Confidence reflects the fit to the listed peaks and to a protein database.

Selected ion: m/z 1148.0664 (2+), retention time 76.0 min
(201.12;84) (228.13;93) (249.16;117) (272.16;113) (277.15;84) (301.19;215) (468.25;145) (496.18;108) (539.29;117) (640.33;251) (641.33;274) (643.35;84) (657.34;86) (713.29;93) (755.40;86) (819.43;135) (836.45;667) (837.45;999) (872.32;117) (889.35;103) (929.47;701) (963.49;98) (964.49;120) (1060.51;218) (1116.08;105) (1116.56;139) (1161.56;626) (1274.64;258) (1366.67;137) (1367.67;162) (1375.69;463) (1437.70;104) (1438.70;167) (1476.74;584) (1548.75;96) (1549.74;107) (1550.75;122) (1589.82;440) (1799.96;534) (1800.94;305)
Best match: SFGGM(+15.99)PILTTITMPSEAAGIER (prob. 0.90)
Elemental formula: C99H163N25O33S2 | Error: -4.5 ppm | Backbone bonds with an ion: 9 of 21 | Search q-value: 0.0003 | Neutral mass: 2294.118 Da | Order not shown by the fragments: S1-M5, P6-I7, P14-S15, E16-R22
Peak identities:
ion	m/z
b5	496.18
y9	929.47
y10	1060.51
parent-CH4SO 2+	1116.08
b11-H2O	1116.56
y11	1161.56
y12	1274.64
b13	1366.67
b13 isotope	1367.67
y13	1375.69
y14	1476.74
b15	1550.75
y15	1589.82
y17	1799.96

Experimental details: Sample from Segatella baroniae B14. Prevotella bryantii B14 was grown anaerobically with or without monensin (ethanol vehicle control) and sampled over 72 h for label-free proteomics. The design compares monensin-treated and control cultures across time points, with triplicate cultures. Experimental condition: strain: B14; material: cells; medium: M2-B. The proteins underwent trypsin digestion. Recorded with HCD fragmentation (instrument: Q Exactive HF).